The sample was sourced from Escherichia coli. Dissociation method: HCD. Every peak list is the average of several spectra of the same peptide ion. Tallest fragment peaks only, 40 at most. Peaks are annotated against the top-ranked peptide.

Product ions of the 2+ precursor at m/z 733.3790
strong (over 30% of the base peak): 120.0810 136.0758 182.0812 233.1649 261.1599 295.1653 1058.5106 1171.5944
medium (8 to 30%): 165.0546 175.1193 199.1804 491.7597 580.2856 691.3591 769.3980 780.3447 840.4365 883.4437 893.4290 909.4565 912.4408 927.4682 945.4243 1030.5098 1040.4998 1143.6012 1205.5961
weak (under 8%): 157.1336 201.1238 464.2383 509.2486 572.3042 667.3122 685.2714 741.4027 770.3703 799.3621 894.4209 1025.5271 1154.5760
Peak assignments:
182.0812	y1
295.1653	y2
1205.5961	y11
261.1599	b2
769.3980	b7
840.4365	b8
927.4682	b9
464.2383	b9++
1058.5106	b10
1171.5944	b11
909.4565	b9-H2O
1040.4998	b10-H2O
1154.5760	b11-NH3
233.1649	a2
741.4027	a7
1030.5098	a10
1143.6012	a11
201.1238	internal LS
120.0810	imm. F
136.0758	imm. Y
Sequence: FILSNGHASMLLY
Confidence in the match: 99%
Mods: none | Elemental formula: C68H104N16O18S | Matched intensity: 76% | Bond coverage: 7 of 12 | Protein: Transketolase 2 (tktB, P33570) | Species: Escherichia coli